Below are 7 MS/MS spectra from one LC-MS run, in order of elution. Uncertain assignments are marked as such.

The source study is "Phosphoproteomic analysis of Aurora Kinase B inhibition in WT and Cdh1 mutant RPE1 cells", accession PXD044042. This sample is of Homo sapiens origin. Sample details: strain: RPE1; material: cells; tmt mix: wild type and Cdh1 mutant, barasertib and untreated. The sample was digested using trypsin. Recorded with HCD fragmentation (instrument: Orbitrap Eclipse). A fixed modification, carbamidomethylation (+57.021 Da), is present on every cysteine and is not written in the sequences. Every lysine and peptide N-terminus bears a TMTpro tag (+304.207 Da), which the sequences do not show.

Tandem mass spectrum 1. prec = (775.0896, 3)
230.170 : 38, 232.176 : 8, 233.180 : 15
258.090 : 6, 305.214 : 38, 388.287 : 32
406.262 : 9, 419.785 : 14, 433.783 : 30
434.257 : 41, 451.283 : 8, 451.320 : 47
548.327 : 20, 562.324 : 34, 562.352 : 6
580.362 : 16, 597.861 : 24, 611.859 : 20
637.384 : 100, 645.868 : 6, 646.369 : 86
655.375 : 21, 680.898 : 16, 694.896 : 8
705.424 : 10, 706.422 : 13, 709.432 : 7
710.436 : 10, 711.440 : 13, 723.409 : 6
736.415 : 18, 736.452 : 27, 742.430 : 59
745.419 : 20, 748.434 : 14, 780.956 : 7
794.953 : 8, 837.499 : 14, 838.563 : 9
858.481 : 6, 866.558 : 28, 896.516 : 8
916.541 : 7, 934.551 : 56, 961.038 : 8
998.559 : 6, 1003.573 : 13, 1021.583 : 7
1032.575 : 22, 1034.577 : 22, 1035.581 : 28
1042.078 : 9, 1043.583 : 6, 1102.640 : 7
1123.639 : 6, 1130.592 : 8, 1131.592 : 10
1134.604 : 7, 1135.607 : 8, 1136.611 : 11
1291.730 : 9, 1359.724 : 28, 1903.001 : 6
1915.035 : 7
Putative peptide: EKPCVS(+79.97)PTVGEK (99%)
PTMs: phosphorylation on S6; Theoretical neutral mass: 2322.2476 Da; Precursor error: -0.3 ppm; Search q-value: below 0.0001
Ions assigned: [(451.320, "y(1)+"), (580.362, "y(2)+"), (637.384, "y(3)+"), (736.452, "y(4)+"), (837.499, "y(5)+"), (934.551, "y(6)+"), (434.257, "b(1)+"), (866.558, "b(2)+"), (433.783, "b(2)++"), (1123.639, "b(4)+"), (562.324, "b(4)++"), (611.859, "b(5)++"), (562.352, "y(2)-H2O+"), (916.541, "y(6)-H2O+"), (1003.573, "y(7)-H3PO4+"), (1102.640, "y(8)-H3PO4+"), (1359.724, "y(10)-H3PO4+"), (896.516, "y(11)-H3PO4++"), (1291.730, "b(6)-H3PO4+"), (646.369, "b(6)-H3PO4++"), (694.896, "b(7)-H3PO4++"), (745.419, "b(8)-H3PO4++"), (794.953, "b(9)-H3PO4++"), (406.262, "a(1)+"), (838.563, "a(2)+"), (742.430, "p-H3PO4+++"), (258.090, "int(PC)"), (305.214, "whole tag")]

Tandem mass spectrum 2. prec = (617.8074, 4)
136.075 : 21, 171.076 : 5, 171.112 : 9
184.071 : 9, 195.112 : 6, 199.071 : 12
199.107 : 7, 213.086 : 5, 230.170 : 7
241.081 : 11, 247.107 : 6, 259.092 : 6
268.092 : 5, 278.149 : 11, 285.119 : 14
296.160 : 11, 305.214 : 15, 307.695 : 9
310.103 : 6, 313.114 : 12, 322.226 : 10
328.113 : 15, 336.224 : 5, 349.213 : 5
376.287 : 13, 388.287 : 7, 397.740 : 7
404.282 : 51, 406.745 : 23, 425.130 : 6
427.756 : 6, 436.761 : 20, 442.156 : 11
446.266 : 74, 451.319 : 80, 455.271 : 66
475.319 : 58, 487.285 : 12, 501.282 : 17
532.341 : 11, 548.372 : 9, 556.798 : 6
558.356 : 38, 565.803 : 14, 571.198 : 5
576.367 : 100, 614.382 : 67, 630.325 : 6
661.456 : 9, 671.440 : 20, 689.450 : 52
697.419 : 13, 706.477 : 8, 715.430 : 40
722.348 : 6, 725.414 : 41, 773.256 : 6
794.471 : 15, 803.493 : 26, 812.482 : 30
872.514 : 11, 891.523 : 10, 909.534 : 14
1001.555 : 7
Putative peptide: VATLNS(+79.97)EEESDPPTYK (99%)
PTMs: phosphorylation on S6; Theoretical neutral mass: 2467.2017 Da; Precursor error: -0.5 ppm
Ions assigned: [(451.319, "y(1)+"), (614.382, "y(2)+"), (307.695, "y(2)++"), (715.430, "y(3)+"), (812.482, "y(4)+"), (406.745, "y(4)++"), (909.534, "y(5)+"), (455.271, "y(5)++"), (404.282, "b(1)+"), (475.319, "b(2)+"), (576.367, "b(3)+"), (689.450, "b(4)+"), (803.493, "b(5)+"), (697.419, "y(3)-H2O+"), (349.213, "y(3)-H2O++"), (794.471, "y(4)-H2O+"), (397.740, "y(4)-H2O++"), (891.523, "y(5)-H2O+"), (446.266, "y(5)-H2O++"), (558.356, "b(3)-H2O+"), (671.440, "b(4)-H2O+"), (872.514, "b(6)-H3PO4+"), (1001.555, "b(7)-H3PO4+"), (376.287, "a(1)+"), (548.372, "a(3)+"), (661.456, "a(4)+"), (171.112, "int(PT-CO)"), (195.112, "int(PP)"), (199.107, "int(PT)"), (213.086, "int(DP)"), (241.081, "int(EE-H2O)"), (259.092, "int(EE)"), (278.149, "int(PPT-H2O)"), (296.160, "int(PPT)"), (136.075, "Imm-Y"), (305.214, "whole tag")]

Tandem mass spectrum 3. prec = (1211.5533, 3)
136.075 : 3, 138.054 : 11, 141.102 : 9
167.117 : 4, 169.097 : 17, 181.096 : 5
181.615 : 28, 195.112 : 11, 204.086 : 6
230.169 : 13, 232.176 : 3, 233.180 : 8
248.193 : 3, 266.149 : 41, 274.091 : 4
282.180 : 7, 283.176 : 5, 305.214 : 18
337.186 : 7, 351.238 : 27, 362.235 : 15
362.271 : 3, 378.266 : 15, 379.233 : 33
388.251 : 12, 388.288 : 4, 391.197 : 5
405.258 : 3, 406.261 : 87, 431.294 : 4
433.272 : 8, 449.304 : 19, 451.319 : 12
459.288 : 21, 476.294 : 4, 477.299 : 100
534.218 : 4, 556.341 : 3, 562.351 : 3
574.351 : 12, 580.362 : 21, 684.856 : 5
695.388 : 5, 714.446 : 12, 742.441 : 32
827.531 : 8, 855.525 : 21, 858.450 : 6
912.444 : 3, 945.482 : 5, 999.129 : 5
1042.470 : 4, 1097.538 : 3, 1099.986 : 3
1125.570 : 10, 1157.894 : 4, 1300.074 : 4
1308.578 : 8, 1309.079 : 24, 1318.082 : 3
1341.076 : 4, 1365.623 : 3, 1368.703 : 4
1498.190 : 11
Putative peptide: TAPPALPT(+79.97)GYDSEEEEESRPM(+15.99)SYDEK (25%); or TAPPALPTGYDS(+79.97)EEEEESRPM(+15.99)SYDEK (25%); or TAPPALPTGYDSEEEEES(+79.97)RPM(+15.99)SYDEK (25%); or TAPPALPTGY(+79.97)DSEEEEESRPM(+15.99)SYDEK (10%)
Ions assigned (top candidate): [(451.319, "y(1)+"), (580.362, "y(2)+"), (695.388, "y(3)+"), (858.450, "y(4)+"), (945.482, "y(5)+"), (406.261, "b(1)+"), (477.299, "b(2)+"), (574.351, "b(3)+"), (742.441, "b(5)+"), (855.525, "b(6)+"), (562.351, "y(2)-H2O+"), (1125.570, "y(7)-CH4SO+"), (1368.703, "y(9)-CH4SO+"), (459.288, "b(2)-H2O+"), (556.341, "b(3)-H2O+"), (378.266, "a(1)+"), (449.304, "a(2)+"), (714.446, "a(5)+"), (827.531, "a(6)+"), (141.102, "int(AP-CO)"), (167.117, "int(PP-CO)"), (169.097, "int(AP)"), (195.112, "int(PP)"), (266.149, "int(APP)"), (282.180, "int(PAL)"), (337.186, "int(APPA)"), (379.233, "int(PPAL)"), (136.075, "Imm-Y"), (305.214, "whole tag")]

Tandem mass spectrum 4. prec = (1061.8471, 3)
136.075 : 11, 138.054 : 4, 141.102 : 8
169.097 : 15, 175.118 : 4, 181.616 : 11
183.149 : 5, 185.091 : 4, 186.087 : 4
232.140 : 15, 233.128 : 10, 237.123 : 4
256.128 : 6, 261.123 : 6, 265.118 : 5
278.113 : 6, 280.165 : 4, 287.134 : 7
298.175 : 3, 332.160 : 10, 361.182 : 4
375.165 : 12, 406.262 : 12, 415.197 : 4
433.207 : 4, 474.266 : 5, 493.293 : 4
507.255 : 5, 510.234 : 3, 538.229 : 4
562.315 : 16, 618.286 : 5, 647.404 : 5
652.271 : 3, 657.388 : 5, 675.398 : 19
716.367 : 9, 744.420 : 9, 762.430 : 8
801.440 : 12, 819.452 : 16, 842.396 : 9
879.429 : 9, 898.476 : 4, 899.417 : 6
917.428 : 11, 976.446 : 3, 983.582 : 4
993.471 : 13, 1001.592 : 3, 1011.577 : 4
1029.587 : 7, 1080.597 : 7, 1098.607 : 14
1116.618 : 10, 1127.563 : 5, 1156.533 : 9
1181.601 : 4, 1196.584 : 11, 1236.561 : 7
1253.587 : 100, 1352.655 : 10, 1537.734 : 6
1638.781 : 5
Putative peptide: TSS(+79.97)ISGPLSPAYTGQVPYNYNQLEGR (95%)
PTMs: phosphorylation on S3; Theoretical neutral mass: 3182.5246 Da; Precursor error: -1.6 ppm
Ions assigned: [(175.118, "y(1)+"), (232.140, "y(2)+"), (361.182, "y(3)+"), (474.266, "y(4)+"), (716.367, "y(6)+"), (879.429, "y(7)+"), (993.471, "y(8)+"), (1156.533, "y(9)+"), (1253.587, "y(10)+"), (1352.655, "y(11)+"), (1537.734, "y(13)+"), (1638.781, "y(14)+"), (406.262, "b(1)+"), (493.293, "b(2)+"), (917.428, "b(6)+"), (1127.563, "b(8)+"), (976.446, "y(8)-NH3+"), (1236.561, "y(10)-NH3+"), (618.286, "y(10)-H2O++"), (562.315, "b(3)-H3PO4+"), (675.398, "b(4)-H3PO4+"), (762.430, "b(5)-H3PO4+"), (842.396, "b(5)-H2O+"), (819.452, "b(6)-H3PO4+"), (899.417, "b(6)-H2O+"), (1029.587, "b(8)-H3PO4+"), (1116.618, "b(9)-H3PO4+"), (1196.584, "b(9)-H2O+"), (141.102, "int(PA-CO)"), (169.097, "int(PA)"), (185.091, "int(SP)"), (186.087, "int(GQ)"), (233.128, "int(PY-CO)"), (237.123, "int(YT-CO)"), (256.128, "int(SPA)"), (261.123, "int(PY)"), (265.118, "int(YT)"), (278.113, "int(YN)"), (280.165, "int(PLS-H2O)"), (287.134, "int(TGQ)"), (298.175, "int(PLS)"), (332.160, "int(PAY)"), (375.165, "int(PYN)"), (433.207, "int(PAYT)"), (538.229, "int(PYNY)"), (652.271, "int(PYNYN)"), (136.075, "Imm-Y")]

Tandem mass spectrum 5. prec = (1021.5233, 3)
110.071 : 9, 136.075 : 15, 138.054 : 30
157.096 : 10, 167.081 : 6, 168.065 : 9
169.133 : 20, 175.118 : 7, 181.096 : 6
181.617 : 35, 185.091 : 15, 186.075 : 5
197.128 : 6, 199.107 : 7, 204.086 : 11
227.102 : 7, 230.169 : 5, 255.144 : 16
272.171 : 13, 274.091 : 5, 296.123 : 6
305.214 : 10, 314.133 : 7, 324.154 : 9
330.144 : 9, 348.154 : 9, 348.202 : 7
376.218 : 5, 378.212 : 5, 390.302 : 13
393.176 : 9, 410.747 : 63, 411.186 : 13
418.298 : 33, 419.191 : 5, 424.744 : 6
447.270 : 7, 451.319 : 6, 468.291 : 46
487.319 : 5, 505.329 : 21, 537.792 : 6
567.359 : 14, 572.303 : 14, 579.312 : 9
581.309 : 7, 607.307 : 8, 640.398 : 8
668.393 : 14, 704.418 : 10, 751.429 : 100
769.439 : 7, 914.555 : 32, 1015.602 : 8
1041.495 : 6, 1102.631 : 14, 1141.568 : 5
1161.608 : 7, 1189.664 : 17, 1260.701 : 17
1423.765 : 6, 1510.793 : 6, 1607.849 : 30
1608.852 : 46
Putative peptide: ISYT(+79.97)PPESPVPSYASSTPLHVPVPR (80%); or ISYTPPES(+79.97)PVPSYASSTPLHVPVPR (15%)
Ions assigned (top candidate): [(175.118, "y(1)+"), (272.171, "y(2)+"), (468.291, "y(4)+"), (567.359, "y(5)+"), (704.418, "y(6)+"), (914.555, "y(8)+"), (1015.602, "y(9)+"), (1102.631, "y(10)+"), (1189.664, "y(11)+"), (1260.701, "y(12)+"), (1423.765, "y(13)+"), (1510.793, "y(14)+"), (1607.849, "y(15)+"), (418.298, "b(1)+"), (505.329, "b(2)+"), (668.393, "b(3)+"), (255.144, "y(2)-NH3+"), (487.319, "b(2)-H2O+"), (751.429, "b(4)-H3PO4+"), (1161.608, "b(8)-H3PO4+"), (390.302, "a(1)+"), (640.398, "a(3)+"), (157.096, "int(SP-CO)"), (167.081, "int(SP-H2O)"), (169.133, "int(PV-CO)"), (181.096, "int(TP-H2O)"), (185.091, "int(SP)"), (197.128, "int(PV)"), (199.107, "int(TP)"), (227.102, "int(PE)"), (296.123, "int(PES-H2O)"), (314.133, "int(PES)"), (324.154, "int(PPE)"), (330.144, "int(PSY-H2O)"), (348.154, "int(PSY)"), (348.202, "int(PLH)"), (411.186, "int(PPES)"), (419.191, "int(PSYA)"), (447.270, "int(PLHV)"), (607.307, "int(PPESPV)"), (110.071, "Imm-H"), (136.075, "Imm-Y"), (305.214, "whole tag"), (1608.852, "y(15)+ iso1")]

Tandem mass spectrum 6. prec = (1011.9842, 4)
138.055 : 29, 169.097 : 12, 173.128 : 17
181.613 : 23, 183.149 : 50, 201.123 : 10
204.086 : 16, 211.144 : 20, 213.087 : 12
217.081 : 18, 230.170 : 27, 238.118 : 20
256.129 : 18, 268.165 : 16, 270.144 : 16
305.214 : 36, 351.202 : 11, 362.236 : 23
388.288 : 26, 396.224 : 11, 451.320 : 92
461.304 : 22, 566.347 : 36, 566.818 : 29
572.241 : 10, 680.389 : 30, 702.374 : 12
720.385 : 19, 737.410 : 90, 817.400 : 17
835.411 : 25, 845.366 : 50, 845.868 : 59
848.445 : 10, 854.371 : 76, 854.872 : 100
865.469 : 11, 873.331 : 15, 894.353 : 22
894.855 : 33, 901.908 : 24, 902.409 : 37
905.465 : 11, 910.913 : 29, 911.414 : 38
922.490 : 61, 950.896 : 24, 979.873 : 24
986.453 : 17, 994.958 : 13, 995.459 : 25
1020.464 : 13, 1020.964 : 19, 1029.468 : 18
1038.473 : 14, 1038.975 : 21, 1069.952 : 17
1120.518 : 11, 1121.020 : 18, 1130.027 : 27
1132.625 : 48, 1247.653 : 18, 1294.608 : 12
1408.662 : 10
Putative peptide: GVGS(+79.97)DDGEDENRGDIPASISLSEIDPLGQGNDK (75%); or GVGSDDGEDENRGDIPASISLS(+79.97)EIDPLGQGNDK (5%)
Ions assigned (top candidate): [(451.320, "y(1)+"), (566.347, "y(2)+"), (680.389, "y(3)+"), (737.410, "y(4)+"), (865.469, "y(5)+"), (922.490, "y(6)+"), (1132.625, "y(8)+"), (566.818, "y(8)++"), (1247.653, "y(9)+"), (362.236, "b(1)+"), (461.304, "b(2)+"), (894.353, "b(14)++"), (950.896, "b(15)++"), (720.385, "y(4)-NH3+"), (848.445, "y(5)-NH3+"), (905.465, "y(6)-NH3+"), (702.374, "b(5)-H3PO4+"), (817.400, "b(6)-H3PO4+"), (845.366, "b(14)-H3PO4++"), (901.908, "b(15)-H3PO4++"), (1029.468, "b(18)-H3PO4++"), (1069.952, "b(18)-NH3++"), (238.118, "int(PAS-H2O)"), (256.129, "int(PAS)"), (268.165, "int(PLG)"), (396.224, "int(PLGQ)"), (305.214, "whole tag"), (845.868, "b(14)-H3PO4++ iso1"), (894.855, "b(14)++ iso1"), (902.409, "b(15)-H3PO4++ iso1")]

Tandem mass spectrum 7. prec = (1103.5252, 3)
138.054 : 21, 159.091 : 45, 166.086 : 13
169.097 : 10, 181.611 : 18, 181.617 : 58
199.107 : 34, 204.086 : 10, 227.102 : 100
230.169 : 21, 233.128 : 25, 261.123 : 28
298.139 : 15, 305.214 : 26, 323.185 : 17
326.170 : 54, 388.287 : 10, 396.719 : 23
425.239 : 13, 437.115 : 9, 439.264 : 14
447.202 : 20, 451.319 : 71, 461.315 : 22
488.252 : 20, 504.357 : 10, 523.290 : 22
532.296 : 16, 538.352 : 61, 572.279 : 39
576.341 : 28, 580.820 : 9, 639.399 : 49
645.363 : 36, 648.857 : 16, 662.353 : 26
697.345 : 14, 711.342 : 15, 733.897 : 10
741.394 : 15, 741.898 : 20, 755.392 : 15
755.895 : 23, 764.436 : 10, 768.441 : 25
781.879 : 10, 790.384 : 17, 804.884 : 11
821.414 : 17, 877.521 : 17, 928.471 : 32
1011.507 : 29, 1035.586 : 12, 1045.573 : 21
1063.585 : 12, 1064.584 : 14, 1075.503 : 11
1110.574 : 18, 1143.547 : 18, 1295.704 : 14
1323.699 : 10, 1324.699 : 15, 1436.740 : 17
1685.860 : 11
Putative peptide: RDS(+79.97)FIGTPYWMAPEVVM(+15.99)CETSK (95%)
PTMs: phosphorylation on S3 and oxidation on M17; Theoretical neutral mass: 3307.5614 Da; Precursor error: -2.3 ppm; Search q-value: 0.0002
Ions assigned: [(451.319, "y(1)+"), (538.352, "y(2)+"), (639.399, "y(3)+"), (768.441, "y(4)+"), (928.471, "y(5)+"), (1075.503, "y(6)+"), (461.315, "b(1)+"), (576.341, "b(2)+"), (711.342, "b(9)++"), (1011.507, "y(6)-CH4SO+"), (1110.574, "y(7)-CH4SO+"), (645.363, "b(3)-H3PO4+"), (323.185, "b(3)-H3PO4++"), (396.719, "b(4)-H3PO4++"), (1063.585, "b(7)-H3PO4+"), (1143.547, "b(7)-H2O+"), (532.296, "b(7)-H3PO4++"), (572.279, "b(7)-H2O++"), (580.820, "b(8)-H3PO4++"), (1323.699, "b(9)-H3PO4+"), (662.353, "b(9)-H3PO4++"), (755.392, "b(10)-H3PO4++"), (298.139, "int(APE)"), (326.170, "int(PEV)"), (425.239, "int(PEVV)"), (437.115, "int(M(+15.99)CE)"), (447.202, "int(PYW)"), (159.091, "Imm-W"), (305.214, "whole tag"), (755.895, "b(10)-H3PO4++ iso1"), (1064.584, "b(7)-H3PO4+ iso1"), (1324.699, "b(9)-H3PO4+ iso1")]